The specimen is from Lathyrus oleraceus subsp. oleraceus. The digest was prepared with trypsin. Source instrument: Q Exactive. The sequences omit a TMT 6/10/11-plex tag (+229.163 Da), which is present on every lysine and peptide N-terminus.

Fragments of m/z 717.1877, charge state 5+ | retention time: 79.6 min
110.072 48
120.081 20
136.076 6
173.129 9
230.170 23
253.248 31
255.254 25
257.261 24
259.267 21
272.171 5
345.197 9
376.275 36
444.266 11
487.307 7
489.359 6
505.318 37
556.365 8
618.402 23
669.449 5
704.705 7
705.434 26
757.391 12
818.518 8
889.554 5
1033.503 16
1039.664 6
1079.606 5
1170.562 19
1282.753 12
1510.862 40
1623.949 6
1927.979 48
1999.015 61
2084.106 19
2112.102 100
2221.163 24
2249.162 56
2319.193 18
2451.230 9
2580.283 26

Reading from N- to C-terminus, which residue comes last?
Lysine (K)

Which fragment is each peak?
376.275: y1 | 505.318: y2 | 618.402: y3 | 705.434: y4 | 818.518: y5 | 889.554: y6 | 345.197: b1 | 444.266: b2 | 757.391: b5 | 1033.503: b7 | 1170.562: b8 | 1927.979: b13 | 1999.015: b14 | 2112.102: b15 | 704.705: b15+++ | 2249.162: b16 | 2451.230: b18 | 2580.283: b19 | 487.307: y2-H2O | 2084.106: a15 | 2221.163: a16 | 110.072: immonium H | 120.081: immonium F | 230.170: intact tag

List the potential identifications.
{"DVPSEFEHVEKGDALHAMELALSLEK": "firm"}
Looks chimeric with: KNPQLQDLDIFVNYVEIK/4 at m/z 716.67, with 489.359: y2 | 1039.664: b5 | 1282.753: b7 | 1510.862: b9 | 1623.949: b10